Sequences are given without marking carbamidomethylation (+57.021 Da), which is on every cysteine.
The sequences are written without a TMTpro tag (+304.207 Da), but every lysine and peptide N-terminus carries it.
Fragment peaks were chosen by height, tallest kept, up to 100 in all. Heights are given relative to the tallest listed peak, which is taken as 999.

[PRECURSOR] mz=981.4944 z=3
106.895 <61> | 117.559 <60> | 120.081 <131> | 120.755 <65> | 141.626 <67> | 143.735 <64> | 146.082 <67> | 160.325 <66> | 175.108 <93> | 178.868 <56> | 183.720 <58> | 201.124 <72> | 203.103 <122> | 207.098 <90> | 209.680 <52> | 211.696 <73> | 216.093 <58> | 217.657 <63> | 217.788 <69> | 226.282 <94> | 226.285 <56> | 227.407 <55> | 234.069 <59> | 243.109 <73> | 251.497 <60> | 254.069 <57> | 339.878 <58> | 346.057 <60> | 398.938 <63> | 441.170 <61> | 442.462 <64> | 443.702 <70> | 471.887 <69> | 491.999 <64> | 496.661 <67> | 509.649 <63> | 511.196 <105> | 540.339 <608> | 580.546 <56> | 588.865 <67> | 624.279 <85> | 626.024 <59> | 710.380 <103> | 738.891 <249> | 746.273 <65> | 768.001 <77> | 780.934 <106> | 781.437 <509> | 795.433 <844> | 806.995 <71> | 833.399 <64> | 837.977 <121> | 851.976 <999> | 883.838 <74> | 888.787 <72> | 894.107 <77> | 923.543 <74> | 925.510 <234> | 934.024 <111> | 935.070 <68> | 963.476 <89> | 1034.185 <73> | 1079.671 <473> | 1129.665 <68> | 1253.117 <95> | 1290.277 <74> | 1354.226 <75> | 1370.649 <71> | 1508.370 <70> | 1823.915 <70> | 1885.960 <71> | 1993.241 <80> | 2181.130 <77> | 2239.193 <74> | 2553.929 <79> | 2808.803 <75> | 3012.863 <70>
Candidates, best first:
#1 IKNDPY(+79.97)GIIFQNGEEDLTTS - high, 90%
Elemental formula: C115[13C]14H203N26[15N]4O45P; Calculated mass: 2941.4607 Da; Bonds covered: 8 of 19; Protein: Ras and Rab interactor 2 (RIN2, Q8WYP3); Residues the ladder does not order: I1-D4, Q11-T18, T19-S20
Identified fragments:
| m/z | ion |
|---|---|
| 120.081 | F immonium |
| 175.108 | int(TT-CO) |
| 203.103 | int(TT) |
| 207.098 | y2 |
| 243.109 | int(QN) |
| 511.196 | int(PY(+79.97)GI) |
| 540.339 | b4^2+ |
| 588.865 | b5^2+ |
| 624.279 | int(PY(+79.97)GII) |
| 710.380 | b6^2+ |
| 738.891 | b7^2+ |
| 795.433 | b8^2+ |
| 851.976 | b9^2+ |
| 925.510 | b10^2+ |
| 1079.671 | b4 |
| 1253.117 | b16-NH3^2+ |

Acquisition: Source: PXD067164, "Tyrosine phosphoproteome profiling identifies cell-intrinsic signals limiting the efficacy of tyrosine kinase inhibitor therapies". Taxon: Homo sapiens. The sample: material: cultured cancer cells; medium: RPMI-1640 with 10% FBS; extract: phosphotyrosine peptide immunoprecipitation then Fe-NTA enrichment. The protease here was trypsin. The mass spectrometer used was Orbitrap Exploris 480, with HCD as the fragmentation method.